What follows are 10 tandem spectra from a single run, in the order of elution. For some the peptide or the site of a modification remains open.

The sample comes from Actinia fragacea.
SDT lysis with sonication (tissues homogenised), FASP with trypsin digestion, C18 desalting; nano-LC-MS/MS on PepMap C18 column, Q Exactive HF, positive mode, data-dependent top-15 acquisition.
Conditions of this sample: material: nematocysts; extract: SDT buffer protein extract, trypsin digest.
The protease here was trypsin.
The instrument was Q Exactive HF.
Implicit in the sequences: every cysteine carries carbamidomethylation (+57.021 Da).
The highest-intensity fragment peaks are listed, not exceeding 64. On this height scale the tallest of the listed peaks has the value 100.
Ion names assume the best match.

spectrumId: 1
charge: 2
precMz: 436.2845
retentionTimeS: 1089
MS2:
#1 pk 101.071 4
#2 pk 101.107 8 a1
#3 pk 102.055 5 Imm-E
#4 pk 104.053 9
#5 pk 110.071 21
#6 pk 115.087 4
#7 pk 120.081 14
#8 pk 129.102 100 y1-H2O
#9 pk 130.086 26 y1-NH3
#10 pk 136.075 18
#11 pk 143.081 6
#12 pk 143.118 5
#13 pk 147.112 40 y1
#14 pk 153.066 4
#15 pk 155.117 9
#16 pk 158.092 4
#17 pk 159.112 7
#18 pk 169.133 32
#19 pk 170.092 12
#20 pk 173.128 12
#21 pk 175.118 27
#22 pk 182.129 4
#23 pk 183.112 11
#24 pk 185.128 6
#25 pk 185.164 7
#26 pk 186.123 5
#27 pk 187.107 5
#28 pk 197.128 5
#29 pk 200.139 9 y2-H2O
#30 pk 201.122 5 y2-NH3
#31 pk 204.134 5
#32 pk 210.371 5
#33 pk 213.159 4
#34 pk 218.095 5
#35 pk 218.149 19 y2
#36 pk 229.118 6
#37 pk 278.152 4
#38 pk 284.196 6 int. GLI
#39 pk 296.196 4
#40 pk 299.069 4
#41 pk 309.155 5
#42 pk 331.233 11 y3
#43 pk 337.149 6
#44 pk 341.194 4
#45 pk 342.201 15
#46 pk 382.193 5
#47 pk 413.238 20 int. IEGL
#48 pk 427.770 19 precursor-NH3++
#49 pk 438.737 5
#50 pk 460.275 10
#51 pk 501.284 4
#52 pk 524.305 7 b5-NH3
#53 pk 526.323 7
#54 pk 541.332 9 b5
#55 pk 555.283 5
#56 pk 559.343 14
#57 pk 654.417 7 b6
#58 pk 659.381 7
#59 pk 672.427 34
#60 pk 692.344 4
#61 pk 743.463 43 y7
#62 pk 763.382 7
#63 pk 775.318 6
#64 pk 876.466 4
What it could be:
- KIEGLIAK (prob. 35%)
- KEIGILAK (prob. 25%)
Different peptides fit this precursor.
Precursor neutral mass: 870.554 Da

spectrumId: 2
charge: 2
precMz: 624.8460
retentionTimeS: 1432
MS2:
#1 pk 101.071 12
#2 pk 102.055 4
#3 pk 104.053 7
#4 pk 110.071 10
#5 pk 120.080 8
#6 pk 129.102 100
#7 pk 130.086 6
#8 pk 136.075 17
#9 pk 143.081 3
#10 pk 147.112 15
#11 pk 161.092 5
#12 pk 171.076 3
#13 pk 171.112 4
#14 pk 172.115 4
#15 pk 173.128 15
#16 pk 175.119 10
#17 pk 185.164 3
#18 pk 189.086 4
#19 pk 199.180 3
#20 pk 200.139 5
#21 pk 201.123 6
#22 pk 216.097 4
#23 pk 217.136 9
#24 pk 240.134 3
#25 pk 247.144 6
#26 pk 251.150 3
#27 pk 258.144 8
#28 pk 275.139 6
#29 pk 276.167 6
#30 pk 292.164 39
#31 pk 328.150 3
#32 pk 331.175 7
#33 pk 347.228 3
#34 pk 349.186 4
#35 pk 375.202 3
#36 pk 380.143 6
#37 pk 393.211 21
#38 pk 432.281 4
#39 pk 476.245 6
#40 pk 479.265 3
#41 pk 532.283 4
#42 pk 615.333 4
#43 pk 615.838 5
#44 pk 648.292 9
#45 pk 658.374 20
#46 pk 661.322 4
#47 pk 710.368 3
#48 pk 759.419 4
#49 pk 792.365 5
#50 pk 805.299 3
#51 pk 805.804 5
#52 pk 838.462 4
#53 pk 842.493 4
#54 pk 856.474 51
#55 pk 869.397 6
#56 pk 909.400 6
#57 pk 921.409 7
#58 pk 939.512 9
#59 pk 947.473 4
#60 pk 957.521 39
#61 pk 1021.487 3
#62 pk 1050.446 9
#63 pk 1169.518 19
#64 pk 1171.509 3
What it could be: unidentified
Precursor neutral mass: 1247.677 Da

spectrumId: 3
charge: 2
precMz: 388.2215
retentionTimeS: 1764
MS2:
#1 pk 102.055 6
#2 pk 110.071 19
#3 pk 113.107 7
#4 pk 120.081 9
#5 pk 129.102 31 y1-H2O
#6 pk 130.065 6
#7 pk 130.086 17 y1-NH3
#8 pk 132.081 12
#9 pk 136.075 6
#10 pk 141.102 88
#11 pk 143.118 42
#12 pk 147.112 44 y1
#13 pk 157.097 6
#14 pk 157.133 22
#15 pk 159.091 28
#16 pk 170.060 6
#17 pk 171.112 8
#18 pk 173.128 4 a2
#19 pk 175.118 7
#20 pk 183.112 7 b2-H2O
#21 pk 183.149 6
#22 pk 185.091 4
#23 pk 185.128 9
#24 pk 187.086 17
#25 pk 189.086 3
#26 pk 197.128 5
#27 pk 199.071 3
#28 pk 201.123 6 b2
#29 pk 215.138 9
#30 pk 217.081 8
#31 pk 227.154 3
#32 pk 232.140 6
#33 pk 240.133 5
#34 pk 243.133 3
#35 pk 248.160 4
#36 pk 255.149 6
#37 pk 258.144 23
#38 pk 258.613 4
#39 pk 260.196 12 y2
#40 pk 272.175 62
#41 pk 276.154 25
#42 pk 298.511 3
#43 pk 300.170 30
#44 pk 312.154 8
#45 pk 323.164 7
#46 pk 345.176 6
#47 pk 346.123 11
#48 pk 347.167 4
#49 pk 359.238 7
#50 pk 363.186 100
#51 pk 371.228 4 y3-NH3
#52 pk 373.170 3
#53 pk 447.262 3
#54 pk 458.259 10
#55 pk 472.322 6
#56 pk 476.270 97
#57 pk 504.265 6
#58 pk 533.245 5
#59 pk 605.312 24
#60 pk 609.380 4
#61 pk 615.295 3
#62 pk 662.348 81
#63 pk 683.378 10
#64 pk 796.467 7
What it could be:
- TVADQLK as its M+1 isotope (prob. 25%)
Precursor neutral mass: 774.428 Da (M+1 peak)

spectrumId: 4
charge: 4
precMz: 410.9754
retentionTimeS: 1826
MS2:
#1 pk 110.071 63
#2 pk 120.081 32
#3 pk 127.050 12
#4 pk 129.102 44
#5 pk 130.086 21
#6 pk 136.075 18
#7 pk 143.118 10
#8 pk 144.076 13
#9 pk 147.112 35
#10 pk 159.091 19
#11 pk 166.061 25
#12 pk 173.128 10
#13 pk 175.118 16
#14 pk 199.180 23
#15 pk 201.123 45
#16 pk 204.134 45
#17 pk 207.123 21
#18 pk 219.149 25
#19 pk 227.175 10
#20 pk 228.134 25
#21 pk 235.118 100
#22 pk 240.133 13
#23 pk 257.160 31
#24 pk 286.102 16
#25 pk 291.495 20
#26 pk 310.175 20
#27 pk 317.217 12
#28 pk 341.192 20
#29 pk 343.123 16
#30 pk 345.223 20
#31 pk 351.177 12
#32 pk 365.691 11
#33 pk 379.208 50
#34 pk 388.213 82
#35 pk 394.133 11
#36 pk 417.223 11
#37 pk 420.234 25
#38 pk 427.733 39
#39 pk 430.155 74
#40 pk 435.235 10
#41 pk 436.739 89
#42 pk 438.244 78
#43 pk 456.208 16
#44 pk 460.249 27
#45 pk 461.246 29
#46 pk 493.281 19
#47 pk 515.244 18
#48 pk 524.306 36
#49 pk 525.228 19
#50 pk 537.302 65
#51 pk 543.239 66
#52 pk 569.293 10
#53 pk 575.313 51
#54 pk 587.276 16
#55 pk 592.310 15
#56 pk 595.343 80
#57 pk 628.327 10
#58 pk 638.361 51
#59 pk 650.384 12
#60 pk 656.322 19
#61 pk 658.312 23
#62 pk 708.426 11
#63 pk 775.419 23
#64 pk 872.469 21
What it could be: no peptide assigned
Precursor neutral mass: 1639.872 Da

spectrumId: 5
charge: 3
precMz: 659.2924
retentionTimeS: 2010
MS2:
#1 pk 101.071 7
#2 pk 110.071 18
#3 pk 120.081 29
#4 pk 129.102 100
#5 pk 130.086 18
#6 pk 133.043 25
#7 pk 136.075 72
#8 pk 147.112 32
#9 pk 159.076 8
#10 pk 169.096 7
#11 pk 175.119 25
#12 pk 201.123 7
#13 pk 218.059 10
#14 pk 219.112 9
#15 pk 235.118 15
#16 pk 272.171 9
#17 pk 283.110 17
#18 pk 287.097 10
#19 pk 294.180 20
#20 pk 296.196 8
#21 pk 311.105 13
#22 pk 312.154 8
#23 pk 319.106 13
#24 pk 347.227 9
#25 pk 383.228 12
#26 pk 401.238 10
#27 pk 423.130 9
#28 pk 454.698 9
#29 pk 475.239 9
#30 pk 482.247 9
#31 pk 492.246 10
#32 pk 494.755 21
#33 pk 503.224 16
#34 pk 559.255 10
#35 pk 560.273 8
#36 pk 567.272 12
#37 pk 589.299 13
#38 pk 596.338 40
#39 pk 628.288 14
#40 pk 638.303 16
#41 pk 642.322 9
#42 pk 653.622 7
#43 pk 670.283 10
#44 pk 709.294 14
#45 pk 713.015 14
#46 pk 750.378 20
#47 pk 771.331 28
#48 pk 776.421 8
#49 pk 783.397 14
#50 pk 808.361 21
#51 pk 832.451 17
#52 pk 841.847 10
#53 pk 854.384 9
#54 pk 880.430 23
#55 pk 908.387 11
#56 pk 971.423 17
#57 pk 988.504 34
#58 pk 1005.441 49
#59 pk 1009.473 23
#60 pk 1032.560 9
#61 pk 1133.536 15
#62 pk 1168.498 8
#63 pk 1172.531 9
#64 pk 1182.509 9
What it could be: no reliable match
Precursor neutral mass: 1974.855 Da
Some peaks fit a peptide that may have been co-isolated: M(ox)YEELYYHR, charge 2, m/z 660.29; its peaks: 175.119 -> y1, 311.105 -> b2, 475.239 -> y3, 638.303 -> y4, 880.430 -> y6, 1009.473 -> y7, 1172.531 -> y8

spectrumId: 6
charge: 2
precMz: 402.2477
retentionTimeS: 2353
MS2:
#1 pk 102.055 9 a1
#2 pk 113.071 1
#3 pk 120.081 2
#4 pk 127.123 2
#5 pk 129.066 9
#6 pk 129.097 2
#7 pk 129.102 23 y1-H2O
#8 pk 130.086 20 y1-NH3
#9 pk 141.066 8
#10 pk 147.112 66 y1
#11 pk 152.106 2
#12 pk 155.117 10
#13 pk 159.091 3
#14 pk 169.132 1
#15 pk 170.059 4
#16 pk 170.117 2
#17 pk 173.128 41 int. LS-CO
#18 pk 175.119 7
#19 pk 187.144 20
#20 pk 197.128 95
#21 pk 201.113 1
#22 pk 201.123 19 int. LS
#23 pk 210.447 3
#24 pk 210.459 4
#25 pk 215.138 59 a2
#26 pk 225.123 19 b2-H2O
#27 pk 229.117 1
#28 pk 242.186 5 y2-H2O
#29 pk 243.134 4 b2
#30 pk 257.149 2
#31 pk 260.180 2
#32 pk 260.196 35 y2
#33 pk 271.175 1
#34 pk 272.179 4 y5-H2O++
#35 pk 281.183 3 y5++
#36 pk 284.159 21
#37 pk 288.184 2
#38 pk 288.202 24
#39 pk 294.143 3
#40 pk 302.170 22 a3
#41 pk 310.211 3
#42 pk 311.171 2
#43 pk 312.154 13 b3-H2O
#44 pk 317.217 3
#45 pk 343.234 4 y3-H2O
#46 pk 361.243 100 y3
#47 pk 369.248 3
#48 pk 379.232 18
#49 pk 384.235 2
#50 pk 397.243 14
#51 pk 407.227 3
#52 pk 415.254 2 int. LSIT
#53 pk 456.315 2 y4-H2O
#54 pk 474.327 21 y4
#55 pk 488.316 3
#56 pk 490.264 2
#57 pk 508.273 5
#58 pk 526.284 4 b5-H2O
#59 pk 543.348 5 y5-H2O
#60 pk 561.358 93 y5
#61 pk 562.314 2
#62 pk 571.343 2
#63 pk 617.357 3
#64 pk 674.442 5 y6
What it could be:
- ELSITLK (prob. 90%)
- ELSLTLK (prob. 5%)
The I/L forms fit the peaks equally well.
Modified residues: none
Precursor error: +1.0 ppm
Matched intensity: 66%
Precursor neutral mass: 802.481 Da

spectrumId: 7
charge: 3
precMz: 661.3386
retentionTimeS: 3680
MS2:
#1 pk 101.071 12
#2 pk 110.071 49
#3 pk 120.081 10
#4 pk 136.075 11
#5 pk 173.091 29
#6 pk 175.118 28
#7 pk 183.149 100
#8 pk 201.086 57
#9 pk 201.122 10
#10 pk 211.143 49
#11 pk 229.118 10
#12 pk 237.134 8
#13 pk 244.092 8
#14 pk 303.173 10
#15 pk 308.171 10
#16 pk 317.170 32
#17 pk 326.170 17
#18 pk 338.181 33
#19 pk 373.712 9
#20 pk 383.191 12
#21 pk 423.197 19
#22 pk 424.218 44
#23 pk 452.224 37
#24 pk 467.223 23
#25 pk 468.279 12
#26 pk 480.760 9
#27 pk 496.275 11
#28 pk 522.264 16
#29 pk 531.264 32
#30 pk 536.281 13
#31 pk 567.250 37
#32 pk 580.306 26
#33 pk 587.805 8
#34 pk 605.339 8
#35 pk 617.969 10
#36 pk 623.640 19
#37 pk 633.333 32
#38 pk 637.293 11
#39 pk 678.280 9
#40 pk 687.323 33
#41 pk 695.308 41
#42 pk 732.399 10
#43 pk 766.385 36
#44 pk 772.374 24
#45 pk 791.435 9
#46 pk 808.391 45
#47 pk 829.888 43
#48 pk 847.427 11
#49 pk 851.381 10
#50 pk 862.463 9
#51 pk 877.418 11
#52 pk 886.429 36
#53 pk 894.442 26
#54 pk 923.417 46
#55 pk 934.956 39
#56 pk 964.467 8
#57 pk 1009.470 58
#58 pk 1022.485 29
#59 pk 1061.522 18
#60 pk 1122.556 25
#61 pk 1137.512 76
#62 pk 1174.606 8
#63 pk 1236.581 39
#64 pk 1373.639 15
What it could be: no confident match
Precursor neutral mass: 1980.994 Da

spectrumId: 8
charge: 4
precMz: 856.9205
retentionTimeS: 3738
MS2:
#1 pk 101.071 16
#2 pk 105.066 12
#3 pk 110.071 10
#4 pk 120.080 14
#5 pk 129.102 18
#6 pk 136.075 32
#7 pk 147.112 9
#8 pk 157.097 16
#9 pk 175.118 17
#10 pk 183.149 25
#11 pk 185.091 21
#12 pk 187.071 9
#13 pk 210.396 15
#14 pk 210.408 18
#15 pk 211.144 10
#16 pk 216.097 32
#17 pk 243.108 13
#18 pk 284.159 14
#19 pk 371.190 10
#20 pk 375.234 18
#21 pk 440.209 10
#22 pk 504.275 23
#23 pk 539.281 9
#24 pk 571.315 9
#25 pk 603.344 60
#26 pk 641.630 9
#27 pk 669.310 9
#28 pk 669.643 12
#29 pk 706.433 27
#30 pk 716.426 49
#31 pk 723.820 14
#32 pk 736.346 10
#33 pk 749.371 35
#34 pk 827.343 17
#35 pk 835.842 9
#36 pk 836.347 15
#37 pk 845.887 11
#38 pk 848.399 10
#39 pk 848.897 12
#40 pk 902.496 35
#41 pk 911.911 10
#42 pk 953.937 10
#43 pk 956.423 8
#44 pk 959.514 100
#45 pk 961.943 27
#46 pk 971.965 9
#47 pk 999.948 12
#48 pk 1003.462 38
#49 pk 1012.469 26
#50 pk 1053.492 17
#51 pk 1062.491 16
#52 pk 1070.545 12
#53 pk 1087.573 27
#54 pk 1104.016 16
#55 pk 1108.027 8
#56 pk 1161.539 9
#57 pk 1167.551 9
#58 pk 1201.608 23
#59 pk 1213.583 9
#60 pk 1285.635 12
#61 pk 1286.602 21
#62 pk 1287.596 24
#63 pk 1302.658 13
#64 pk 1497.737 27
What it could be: unidentified
Precursor neutral mass: 3423.653 Da

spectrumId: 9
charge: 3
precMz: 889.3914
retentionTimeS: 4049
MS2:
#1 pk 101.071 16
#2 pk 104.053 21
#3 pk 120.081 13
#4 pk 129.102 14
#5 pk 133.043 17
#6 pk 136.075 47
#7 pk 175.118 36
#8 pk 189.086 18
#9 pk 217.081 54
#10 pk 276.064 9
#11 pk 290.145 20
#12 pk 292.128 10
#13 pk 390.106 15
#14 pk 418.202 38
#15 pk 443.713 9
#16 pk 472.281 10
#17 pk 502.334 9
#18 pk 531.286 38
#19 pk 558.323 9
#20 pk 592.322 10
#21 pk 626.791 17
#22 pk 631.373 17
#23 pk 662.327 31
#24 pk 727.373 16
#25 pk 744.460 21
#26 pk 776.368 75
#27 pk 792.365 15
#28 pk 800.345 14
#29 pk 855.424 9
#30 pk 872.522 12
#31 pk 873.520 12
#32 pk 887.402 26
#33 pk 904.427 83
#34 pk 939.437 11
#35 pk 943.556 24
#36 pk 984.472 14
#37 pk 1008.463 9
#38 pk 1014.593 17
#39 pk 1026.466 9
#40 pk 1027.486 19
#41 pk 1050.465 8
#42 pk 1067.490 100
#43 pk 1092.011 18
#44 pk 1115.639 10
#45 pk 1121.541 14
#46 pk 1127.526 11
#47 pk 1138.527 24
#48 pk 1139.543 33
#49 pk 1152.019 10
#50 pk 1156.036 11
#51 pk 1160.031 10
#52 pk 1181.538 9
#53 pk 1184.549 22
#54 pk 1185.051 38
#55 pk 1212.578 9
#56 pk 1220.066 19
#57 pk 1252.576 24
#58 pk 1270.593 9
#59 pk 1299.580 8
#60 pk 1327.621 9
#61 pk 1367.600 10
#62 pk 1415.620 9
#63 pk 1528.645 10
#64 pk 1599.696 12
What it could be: unidentified
Precursor neutral mass: 2665.152 Da

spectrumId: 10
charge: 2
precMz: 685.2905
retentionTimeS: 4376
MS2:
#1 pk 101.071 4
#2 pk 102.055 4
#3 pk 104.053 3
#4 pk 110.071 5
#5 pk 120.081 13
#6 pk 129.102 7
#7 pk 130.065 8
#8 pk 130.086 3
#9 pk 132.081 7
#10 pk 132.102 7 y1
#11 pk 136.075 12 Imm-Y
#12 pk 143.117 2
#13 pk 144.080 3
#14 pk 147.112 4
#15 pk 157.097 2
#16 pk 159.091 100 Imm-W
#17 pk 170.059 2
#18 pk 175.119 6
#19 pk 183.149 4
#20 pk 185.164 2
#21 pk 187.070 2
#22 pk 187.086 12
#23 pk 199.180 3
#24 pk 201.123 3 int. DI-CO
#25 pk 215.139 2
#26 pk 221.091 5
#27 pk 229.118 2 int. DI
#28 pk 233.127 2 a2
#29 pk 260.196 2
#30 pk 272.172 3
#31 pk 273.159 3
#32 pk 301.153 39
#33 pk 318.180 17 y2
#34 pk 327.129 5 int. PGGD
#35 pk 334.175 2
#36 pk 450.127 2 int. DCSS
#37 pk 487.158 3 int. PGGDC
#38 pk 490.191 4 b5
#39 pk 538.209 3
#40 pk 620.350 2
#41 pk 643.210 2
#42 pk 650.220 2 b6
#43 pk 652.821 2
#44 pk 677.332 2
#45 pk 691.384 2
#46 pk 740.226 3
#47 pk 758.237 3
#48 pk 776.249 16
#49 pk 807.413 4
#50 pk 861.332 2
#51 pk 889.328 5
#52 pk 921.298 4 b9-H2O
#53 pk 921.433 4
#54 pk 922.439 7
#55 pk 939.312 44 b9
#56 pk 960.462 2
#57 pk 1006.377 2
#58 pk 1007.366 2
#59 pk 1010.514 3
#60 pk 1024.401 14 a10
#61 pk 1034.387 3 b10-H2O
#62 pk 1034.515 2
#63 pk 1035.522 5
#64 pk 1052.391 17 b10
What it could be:
- YPGGDCSSDIWI (prob. 80%)
Precursor neutral mass: 1368.566 Da